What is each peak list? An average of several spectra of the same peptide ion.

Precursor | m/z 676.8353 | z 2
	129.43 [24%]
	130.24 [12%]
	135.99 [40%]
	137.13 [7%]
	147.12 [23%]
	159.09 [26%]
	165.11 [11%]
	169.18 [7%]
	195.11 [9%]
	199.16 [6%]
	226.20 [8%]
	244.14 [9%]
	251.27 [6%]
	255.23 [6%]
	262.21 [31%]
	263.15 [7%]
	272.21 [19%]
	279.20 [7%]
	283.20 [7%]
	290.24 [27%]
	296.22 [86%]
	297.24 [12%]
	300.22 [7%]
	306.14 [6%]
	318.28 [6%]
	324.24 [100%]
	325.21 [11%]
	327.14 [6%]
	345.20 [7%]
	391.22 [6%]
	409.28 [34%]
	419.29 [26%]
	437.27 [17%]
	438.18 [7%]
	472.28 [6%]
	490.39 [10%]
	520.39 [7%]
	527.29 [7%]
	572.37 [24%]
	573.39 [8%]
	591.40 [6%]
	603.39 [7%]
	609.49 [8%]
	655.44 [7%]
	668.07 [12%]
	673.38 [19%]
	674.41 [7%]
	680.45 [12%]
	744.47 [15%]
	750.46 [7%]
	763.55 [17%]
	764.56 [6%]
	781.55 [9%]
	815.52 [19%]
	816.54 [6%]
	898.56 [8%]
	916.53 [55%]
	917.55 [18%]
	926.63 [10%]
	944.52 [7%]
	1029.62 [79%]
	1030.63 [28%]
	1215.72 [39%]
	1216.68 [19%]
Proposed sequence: HWITAATYFDK
ID confidence: 0.99
Not ruled out: none found
Modifications: none; Formula: C65H89N15O17; Calculated mass: 1351.6561 Da; Backbone bonds with an ion: 10 of 10; Order taken from the database: none
Fragment ions:
324.24,b2+
296.22,a2+
1029.62,y9+
916.53,y8+
135.99,immonium Y
1215.72,y10+
409.28,y3+ or a3+
262.21,y2+
1030.63,y9+ isotope
159.09,immonium W
419.29,b3-H2O+
572.37,y4+
147.12,y1+
815.52,y7+
673.38,y5+
1216.68,y10+ isotope
917.55,y8+ isotope
763.55,b7-H2O+
437.27,b3+
744.47,y6+
680.45,b6+
668.07,p-H2O++
926.63,b8-H2O+
244.14,y2-H2O+
781.55,b7+
609.49,b5+
898.56,y8-H2O+
573.39,y4+ isotope
944.52,b8+
674.41,y5+ isotope
520.39,b4-H2O+
655.44,y5-H2O+
438.18,b3+ isotope
306.14,b2-H2O+
764.56,b7-H2O+ isotope
591.40,b5-H2O+
816.54,y7+ isotope

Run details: The biological material was derived from Zea mays. These are HCD spectra. Expect fragment mass errors of up to 0.5 m/z.